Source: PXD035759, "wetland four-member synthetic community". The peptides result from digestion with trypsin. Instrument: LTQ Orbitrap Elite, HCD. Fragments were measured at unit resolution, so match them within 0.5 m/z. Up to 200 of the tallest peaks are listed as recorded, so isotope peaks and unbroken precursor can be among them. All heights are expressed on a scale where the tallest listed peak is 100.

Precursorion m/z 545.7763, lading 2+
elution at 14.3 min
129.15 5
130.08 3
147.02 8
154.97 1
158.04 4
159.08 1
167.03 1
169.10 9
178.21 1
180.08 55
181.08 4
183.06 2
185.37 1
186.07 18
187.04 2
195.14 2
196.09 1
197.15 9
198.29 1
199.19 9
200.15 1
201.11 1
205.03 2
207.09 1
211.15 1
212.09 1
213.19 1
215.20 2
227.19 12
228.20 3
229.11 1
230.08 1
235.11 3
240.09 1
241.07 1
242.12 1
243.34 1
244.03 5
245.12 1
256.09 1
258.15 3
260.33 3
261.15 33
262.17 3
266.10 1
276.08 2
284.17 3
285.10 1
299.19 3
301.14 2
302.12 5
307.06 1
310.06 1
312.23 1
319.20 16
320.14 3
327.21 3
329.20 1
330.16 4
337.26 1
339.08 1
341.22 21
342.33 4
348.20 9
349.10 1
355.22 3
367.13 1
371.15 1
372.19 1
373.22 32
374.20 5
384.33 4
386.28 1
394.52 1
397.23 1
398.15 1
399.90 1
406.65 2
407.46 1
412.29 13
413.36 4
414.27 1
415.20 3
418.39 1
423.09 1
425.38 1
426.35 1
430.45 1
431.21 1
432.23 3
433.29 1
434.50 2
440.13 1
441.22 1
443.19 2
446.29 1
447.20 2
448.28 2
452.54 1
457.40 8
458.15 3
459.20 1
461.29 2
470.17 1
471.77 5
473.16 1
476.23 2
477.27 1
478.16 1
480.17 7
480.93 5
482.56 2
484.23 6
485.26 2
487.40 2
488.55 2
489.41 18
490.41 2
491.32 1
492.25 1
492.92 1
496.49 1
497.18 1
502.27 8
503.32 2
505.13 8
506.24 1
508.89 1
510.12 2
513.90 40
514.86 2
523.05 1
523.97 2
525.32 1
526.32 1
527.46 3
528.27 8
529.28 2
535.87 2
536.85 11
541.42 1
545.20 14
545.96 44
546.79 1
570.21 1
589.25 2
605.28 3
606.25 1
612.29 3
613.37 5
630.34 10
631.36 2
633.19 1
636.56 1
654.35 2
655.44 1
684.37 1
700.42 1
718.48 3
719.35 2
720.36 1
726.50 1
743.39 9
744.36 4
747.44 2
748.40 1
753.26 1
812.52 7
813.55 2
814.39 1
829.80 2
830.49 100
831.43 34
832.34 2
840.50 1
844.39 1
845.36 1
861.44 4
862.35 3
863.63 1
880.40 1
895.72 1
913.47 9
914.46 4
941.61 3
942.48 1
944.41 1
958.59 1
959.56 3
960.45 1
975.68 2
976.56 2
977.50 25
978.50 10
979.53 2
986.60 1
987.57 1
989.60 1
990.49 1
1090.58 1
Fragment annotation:
- y1-H2O+, 129.15
- y1+, 147.02
- y2-H2O+, 258.15
- b2+, 261.15
- b3-H2O+, 330.16
- b3+, 348.20
- y3-H2O+, 355.22
- y3+, 373.22
- y3+ iso1, 374.20
- b4-H2O+, 443.19
- y4-H2O+, 484.23
- y8++, 489.41
- y4+, 502.27
- y4+ iso1, 503.32
- precursor-H2O++, 536.85
- b5+, 589.25
- y5-H2O+, 612.29
- y5-NH3+, 613.37
- y5+, 630.34
- y5+ iso1, 631.36
- b6+, 718.48
- y6+, 743.39
- y6+ iso1, 744.36
- y7-H2O+, 812.52
- y7-H2O+ iso1, 813.55
- y7+, 830.49
- y7+ iso1, 831.43
- y8-H2O+, 959.56
- y8-H2O+ iso1, 960.45
- y8+, 977.50
- y8+ iso1, 978.50
First choice: IM[Oxidation]SLQEPEK, probability 99%
Molecular formula: C46H79N11O17S | Theoretical neutral mass: 1089.5376 Da | Precursor error: +0.4 ppm | Species: Ruminiclostridium cellulolyticum | Precursor neutral mass: 1089.538 Da